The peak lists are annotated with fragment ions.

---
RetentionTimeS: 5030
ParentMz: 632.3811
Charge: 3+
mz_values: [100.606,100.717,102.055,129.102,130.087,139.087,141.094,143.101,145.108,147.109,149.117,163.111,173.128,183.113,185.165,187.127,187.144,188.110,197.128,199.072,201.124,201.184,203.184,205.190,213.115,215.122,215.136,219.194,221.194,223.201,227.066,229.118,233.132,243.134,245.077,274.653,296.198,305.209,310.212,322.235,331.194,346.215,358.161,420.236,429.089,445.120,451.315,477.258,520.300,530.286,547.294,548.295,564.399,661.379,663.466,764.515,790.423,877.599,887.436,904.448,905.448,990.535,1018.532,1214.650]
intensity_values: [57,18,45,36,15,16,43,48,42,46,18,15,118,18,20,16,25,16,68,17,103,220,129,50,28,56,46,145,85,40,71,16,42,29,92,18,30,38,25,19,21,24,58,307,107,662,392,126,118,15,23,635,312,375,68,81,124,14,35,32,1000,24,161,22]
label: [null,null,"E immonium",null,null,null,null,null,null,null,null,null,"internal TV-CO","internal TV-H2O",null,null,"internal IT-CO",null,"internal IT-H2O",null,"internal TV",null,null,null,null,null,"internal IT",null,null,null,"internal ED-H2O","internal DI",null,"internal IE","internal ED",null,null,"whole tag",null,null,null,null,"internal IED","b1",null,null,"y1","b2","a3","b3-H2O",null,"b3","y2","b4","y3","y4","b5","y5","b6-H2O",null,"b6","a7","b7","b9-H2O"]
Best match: (itraq8)-DGAIEDIITVLK(itraq8)
Conf.: confident, 99%
Calculated monoisotopic mass: 1894.1237 Da | Mass error: -1.2 ppm | Observed mass: 1894.121 Da

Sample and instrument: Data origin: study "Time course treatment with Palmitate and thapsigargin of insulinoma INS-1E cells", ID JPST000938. Sample from Rattus rattus. Sample conditions: material: INS-1E insulinoma cells; strain: INS-1E. The digest was prepared with trypsin. Spectra were recorded on LTQ Orbitrap Velos using HCD fragmentation.